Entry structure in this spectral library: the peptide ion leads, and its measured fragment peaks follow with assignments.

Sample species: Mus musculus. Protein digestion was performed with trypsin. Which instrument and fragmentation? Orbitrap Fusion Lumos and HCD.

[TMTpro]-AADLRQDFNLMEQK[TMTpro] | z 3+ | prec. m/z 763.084
120.0807	17	Imm-F
136.0758	23	?
149.1254	10	?
149.1342	20	?
149.1435	38	?
149.1542	37	?
149.1633	21	?
149.1727	11	?
149.1810	9	?
178.0534	13	?
178.2576	30	?
178.2671	9	?
210.0254	13	?
213.0868	10	?
230.1705	54	?
305.2147	32	tag ion
348.2567	32	a1
355.7387	23	?
376.2518	13	b1
388.2889	15	?
421.2584	10	?
451.3203	100	y1
513.2777	13	internal-DLRQ
522.3583	24	?
537.7972	21	b7++
548.3748	13	?
550.3907	12	?
562.3155	79	b3
562.3591	9	y2-NH3
579.3787	18	y2
579.8503	19	?
629.3846	53	?
633.3912	9	?
668.3553	9	b9++
685.9279	28	?
697.4584	9	?
698.4625	10	?
708.4233	16	y3
724.8992	15	b10++
790.4182	9	b11++
799.9819	45	?
807.9812	8	?
814.4699	12	b5-NH3
839.4657	16	y4
854.9398	21	b12++
863.4681	92	y11++
918.9592	11	b13++
919.4738	16	?
951.5158	10	?
1029.5392	19	?
1056.5464	9	?
1057.5577	28	b7-NH3
1058.0417	19	?
1064.0551	19	?
1065.5608	32	?
1066.0579	83	?
1074.5850	11	b7
1569.8054	8	?
1570.8062	18	?
1708.8628	9	b12
1972.9810	10	?
1974.9926	16	?
1977.0092	19	?
1979.0010	13	?
Probability: 99%

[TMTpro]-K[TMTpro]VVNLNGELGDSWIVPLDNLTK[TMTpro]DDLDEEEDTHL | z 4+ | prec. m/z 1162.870
110.0713	45	Imm-H
159.0916	24	Imm-W
178.2549	40	?
178.2649	66	?
230.1702	23	?
239.1134	25	internal-TH
251.1506	12	y2-H2O
269.1610	60	y2
272.1758	10	?
274.1187	14	internal-SW
305.2151	11	tag ion
326.1714	12	internal-PLD
369.2619	18	b1++
370.2091	26	y3
418.7972	14	b2++
440.2142	10	internal-PLDN
468.3303	25	b3++
485.2390	12	y4
525.3082	10	?
525.3501	34	b4++
559.2504	9	?
567.8967	13	?
581.8957	38	b5++
624.9212	9	?
638.9155	45	b6++
667.4291	32	b7++
717.9513	20	?
731.9483	100	b8++
737.5177	19	b1
779.9795	10	b9-NH3++
788.4927	30	b9++
788.9918	36	b9++ M+1
836.5865	14	b2
866.0003	14	b11-NH3++
872.3668	16	y7
874.5142	49	b11++
900.5076	11	?
909.0232	20	b12-H2O++
909.5225	40	b12-NH3++
917.5314	9	?
918.0294	59	b12++
932.4445	11	y13++
935.6544	13	b3
980.0640	10	?
987.3884	10	y8
988.0641	12	?
997.0680	35	?
1002.0612	10	b13-H2O++
1002.5667	32	?
1011.0684	14	b13++
1011.5691	36	?
1046.0073	9	y15++
1049.6921	14	b4
1067.6093	11	b14++
1100.4791	9	y9
1103.5173	11	y16++
1143.0433	11	?
1152.0437	9	?
1199.5822	9	y18-H2O++
1208.5840	20	y18++
1209.0918	46	y18++ M+1
1258.6196	10	?
1330.5289	10	y11
1545.8237	9	?
Probability: 99%

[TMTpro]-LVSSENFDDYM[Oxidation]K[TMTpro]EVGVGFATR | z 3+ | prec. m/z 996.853
104.1783	3	?
105.6814	3	?
107.6087	3	?
108.7146	3	?
108.9405	2	?
122.4990	4	?
143.1561	4	?
156.9548	4	?
158.9643	8	?
173.9412	4	?
175.1187	25	y1
177.6395	4	?
178.2591	100	?
183.2227	5	?
189.2092	4	?
192.7598	5	?
230.1706	24	?
232.7485	5	?
235.5726	6	?
253.2658	5	?
259.1410	10	y2-NH3
305.2147	18	tag ion
376.2884	7	?
388.2898	11	?
390.3049	16	a1
418.2993	46	b1
425.6260	5	?
451.3221	9	?
494.2719	7	y4
517.3680	35	b2
551.2966	15	y5
604.4008	18	b3
707.3871	26	y7
751.4571	6	?
806.4525	24	y8
807.4534	28	y12-CH4SO++
810.6845	6	?
820.4744	8	b5
839.4576	7	y12++
864.9680	21	y13-CH4SO++
896.9674	10	y13++
935.4962	19	y9
975.5174	65	p-CH4SO+++
1028.0092	7	y15++
1066.5804	6	?
1196.6136	15	b8
1204.5967	7	y19-CH4SO++
1236.5836	6	y19++
1254.1200	7	?
1310.6631	7	?
1311.6317	12	b9
1348.2017	8	?
1376.2010	13	?
1382.7015	15	?
1408.6969	7	?
1446.7020	9	?
1974.8777	8	?
Probability: 99%

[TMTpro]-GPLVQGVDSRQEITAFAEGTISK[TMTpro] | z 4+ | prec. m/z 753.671
101.0708	5	Imm-Q
120.0808	28	Imm-F
159.0914	7	?
178.2547	10	?
178.2647	20	?
201.0868	5	internal-AE
230.1707	12	?
305.2146	17	tag ion
336.2244	6	?
388.2874	16	?
410.2373	5	?
418.2984	7	?
428.7634	6	?
451.3201	48	y1
461.3036	5	?
524.7837	6	?
537.3506	6	?
538.3525	100	y2
546.3567	10	?
547.3407	6	?
572.3735	14	b3
589.6638	10	?
589.7938	6	?
595.6663	5	?
596.0002	7	?
598.3933	9	?
651.4355	16	y3
661.3842	5	?
671.4424	13	b4
709.4210	10	?
721.4059	5	b11++
748.4149	5	?
775.4579	17	?
785.9308	21	b12++
788.4868	5	?
807.4130	12	?
809.5024	7	y5
820.4542	5	?
821.4014	12	?
838.4662	14	?
842.4742	19	b13++
870.9871	6	?
883.9913	12	b14-H2O++
885.4362	10	?
892.9970	24	b14++
906.4985	5	?
919.5108	5	b15-H2O++
920.0060	7	b15-NH3++
926.9571	5	?
928.5137	56	b15++
935.9623	6	?
949.4865	9	?
966.4939	7	?
991.4857	5	?
1000.4928	5	?
1002.0484	27	b16++
1037.5662	18	b17++
1048.5563	6	?
1070.6157	7	b8
1102.0898	11	b18++
1130.5973	6	b19++
1172.1224	13	b20-H2O++
1178.5817	18	?
1195.6315	11	?
Probability: 99%

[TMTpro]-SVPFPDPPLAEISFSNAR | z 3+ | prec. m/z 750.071
120.0808	4	Imm-F
136.0756	2	?
167.1179	3	internal-PP-CO
175.1188	7	y1
178.2627	8	?
183.1492	15	internal-PL-CO
185.0922	4	internal-PD-CO
195.1128	5	internal-PP
196.0603	3	?
201.0870	2	internal-AE
211.1440	9	internal-PL
213.0870	26	internal-PD
217.1336	8	internal-PF-CO
230.1700	3	?
245.1285	7	internal-PF
246.1561	3	y2
280.2024	3	?
282.1812	6	internal-PLA
294.6873	5	?
305.2141	4	tag ion
308.1968	12	internal-PPL
310.1396	5	internal-PDP
314.1719	2	internal-LAE
343.1729	3	y3-NH3
351.2395	2	?
360.1984	3	y3
364.2523	2	a1
374.2357	4	?
379.2337	11	internal-PPLA
392.2465	37	b1
411.2247	8	internal-PLAE
447.2304	7	y4
451.3207	3	?
457.2086	5	internal-PFPD
463.3202	16	a2
465.2561	2	?
473.3046	14	b2-H2O
480.2810	3	?
490.3113	3	?
491.3150	100	b2
508.2767	10	internal-PPLAE
522.7884	5	?
524.3077	2	internal-PLAEI
588.3690	5	b3
594.2996	10	y5
602.8199	11	y11++
621.3605	3	internal-PPLAEI
642.3411	3	y12-H2O++
651.3466	62	y12++
681.3321	32	y6
707.4412	22	a4
735.4366	59	b4
794.4167	22	y7
905.4474	3	y8-H2O
923.4588	26	y8
947.5164	44	b6
994.4962	41	y9
1107.5798	20	y10
1186.6218	2	y11-H2O
1187.6216	4	?
1204.6326	40	y11
1283.6757	2	y12-H2O
1284.6755	3	y12-H2O M+1
1301.6862	27	y12
Probability: 99%